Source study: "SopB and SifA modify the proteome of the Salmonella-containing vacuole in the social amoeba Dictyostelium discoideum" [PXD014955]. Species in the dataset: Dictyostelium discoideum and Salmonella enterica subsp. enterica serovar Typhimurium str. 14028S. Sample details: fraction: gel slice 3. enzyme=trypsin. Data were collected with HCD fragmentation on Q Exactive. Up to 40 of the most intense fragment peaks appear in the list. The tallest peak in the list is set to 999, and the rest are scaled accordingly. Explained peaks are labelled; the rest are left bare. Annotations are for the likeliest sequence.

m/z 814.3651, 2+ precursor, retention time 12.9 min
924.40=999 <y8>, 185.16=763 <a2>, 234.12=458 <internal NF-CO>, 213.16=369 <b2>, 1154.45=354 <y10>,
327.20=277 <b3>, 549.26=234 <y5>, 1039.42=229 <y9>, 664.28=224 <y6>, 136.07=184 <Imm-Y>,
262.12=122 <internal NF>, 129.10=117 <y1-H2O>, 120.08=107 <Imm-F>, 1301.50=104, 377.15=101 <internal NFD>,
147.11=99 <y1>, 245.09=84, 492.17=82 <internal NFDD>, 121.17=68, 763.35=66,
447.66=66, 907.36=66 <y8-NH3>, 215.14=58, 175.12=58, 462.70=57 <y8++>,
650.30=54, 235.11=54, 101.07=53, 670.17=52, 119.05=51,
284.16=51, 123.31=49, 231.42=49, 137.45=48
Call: LVNFDDPYDSNSNK - 0.99
Modifications: none | Molecular formula: C70H102N18O27 | Calculated monoisotopic mass: 1626.7162 Da | Precursor mass error: -0.3 ppm | Explained intensity: 83% | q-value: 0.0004 | Order not fixed by the main ion series: L1-V2, P7-Y8, S10-N13